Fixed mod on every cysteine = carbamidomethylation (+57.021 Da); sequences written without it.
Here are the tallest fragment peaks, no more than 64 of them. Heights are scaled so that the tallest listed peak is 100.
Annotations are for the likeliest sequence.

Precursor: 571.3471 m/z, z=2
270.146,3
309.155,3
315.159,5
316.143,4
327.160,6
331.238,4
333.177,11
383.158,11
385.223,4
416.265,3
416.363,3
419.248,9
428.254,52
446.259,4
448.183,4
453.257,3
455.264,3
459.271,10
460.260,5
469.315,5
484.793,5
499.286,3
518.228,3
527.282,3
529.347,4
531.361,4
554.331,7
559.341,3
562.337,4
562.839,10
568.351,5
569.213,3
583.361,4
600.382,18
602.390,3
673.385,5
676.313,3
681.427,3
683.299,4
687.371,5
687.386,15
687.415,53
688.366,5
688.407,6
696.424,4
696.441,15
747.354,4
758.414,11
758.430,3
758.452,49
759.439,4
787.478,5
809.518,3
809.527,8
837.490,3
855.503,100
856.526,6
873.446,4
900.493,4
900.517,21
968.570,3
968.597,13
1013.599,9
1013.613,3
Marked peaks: 333.177 -> y3 +EGK, 446.259 -> y4 +L, 559.341 -> y5 +I, 673.385 -> y6 +N, 900.517 -> y8 +NI, 1013.599 -> y9 +L, 469.315 -> b4, 583.361 -> b5 +N, 696.441 -> b6 +I, 809.527 -> b7 +L, 428.254 -> y4-H2O, 385.223 -> y7-NH3++, 562.337 -> prec-H2O++, 562.839 -> prec-NH3++, 455.264 -> internal LNIN
What it could be:
1) KLNINILEGK (0.99)
Chemical formula: C51H92N14O15; Calculated mass: 1140.6867 Da; Organism: Candidatus Lokiarchaeum; Measured neutral mass: 1140.680 Da; Residues whose order the peaks leave open: N3-I4, E8-K10

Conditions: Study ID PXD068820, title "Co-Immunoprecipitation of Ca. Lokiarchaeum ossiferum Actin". The sample material stems from Candidatus Lokiarchaeum ossiferum. Mild formaldehyde crosslinking, detergent lysis, anti-Lokiactin or IgG magnetic-bead IP; on-bead LysC/trypsin digestion, C18 StageTips; nanoLC (Aurora C18, 60 min gradient) on timsTOF HT in DDA-PASEF mode; FragPipe label-free quantification. Sample conditions: material: formaldehyde-crosslinked cell lysate; treatment: anti-Lokiactin antibody pull-down; extract: immunoprecipitation, on-bead digest. Digestion enzyme: trypsin. For these measurements the instrument was timsTOF HT.